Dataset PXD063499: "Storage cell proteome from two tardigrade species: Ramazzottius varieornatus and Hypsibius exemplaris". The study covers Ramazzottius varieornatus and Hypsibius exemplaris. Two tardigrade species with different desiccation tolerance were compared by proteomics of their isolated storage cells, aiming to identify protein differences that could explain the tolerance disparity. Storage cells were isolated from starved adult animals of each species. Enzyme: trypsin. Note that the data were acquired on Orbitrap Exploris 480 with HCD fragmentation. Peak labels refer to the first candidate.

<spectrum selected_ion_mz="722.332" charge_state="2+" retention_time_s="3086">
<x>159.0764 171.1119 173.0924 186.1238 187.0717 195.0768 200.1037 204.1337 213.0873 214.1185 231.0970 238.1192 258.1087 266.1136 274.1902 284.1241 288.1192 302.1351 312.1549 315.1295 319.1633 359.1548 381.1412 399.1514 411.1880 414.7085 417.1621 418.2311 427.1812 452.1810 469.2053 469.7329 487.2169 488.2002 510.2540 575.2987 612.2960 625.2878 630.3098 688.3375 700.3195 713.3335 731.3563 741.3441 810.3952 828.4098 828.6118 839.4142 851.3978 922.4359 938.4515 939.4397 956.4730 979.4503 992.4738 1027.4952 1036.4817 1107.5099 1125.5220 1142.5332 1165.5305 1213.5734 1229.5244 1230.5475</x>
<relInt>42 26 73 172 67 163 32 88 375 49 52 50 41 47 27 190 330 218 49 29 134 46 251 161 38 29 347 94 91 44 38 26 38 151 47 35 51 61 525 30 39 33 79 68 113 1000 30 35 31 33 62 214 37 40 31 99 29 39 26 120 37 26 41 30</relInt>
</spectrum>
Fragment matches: 204.1337 [y2 +GK], 319.1633 [y3 +D], 418.2311 [y4 +V], 630.3098 [y6 +PD], 731.3563 [y7 +T], 828.4098 [y8 +P], 414.7085 [y8^2], 956.4730 [y9 +Q], 1027.4952 [y10 +A], 1142.5332 [y11 +D], 1213.5734 [y12 +A], 231.0970 [b2 +(ac)-ST], 302.1351 [b3 +A], 417.1621 [b4 +D], 488.2002 [b5 +A], 1125.5220 [b11], 186.1238 [y2-H2O], 612.2960 [y6-H2O], 810.3952 [y8-H2O], 938.4515 [y9-H2O], 939.4397 [y9-NH3], 469.7329 [y9-H2O^2], 213.0873 [b2-H2O], 284.1241 [b3-H2O], 399.1514 [b4-H2O], 1107.5099 [b11-H2O], 713.3335 [p-H2O^2], 159.0764 [internal AD-CO], 173.0924 [internal TA], 187.0717 [internal AD], 200.1037 [internal AQ], 258.1087 [internal ADA], 288.1192 [internal TAD], 312.1549 [internal PDV], 315.1295 [internal DAQ], 359.1548 [internal TADA], 411.1880 [internal PTPD], 427.1812 [internal PDVD], 510.2540 [internal PTPDV], 625.2878 [internal PTPDVD]
Peptide: (ac)-STADAQPTPDVDGK
Posterior probability: 99%
Mods: acetylation on the N-terminus
Molecular formula: C59H94N16O26
Theoretical neutral mass: 1442.6525 Da
Precursor neutral mass: 1442.649 Da
Order not shown by the fragments: S1-T2, P9-D10, G13-K14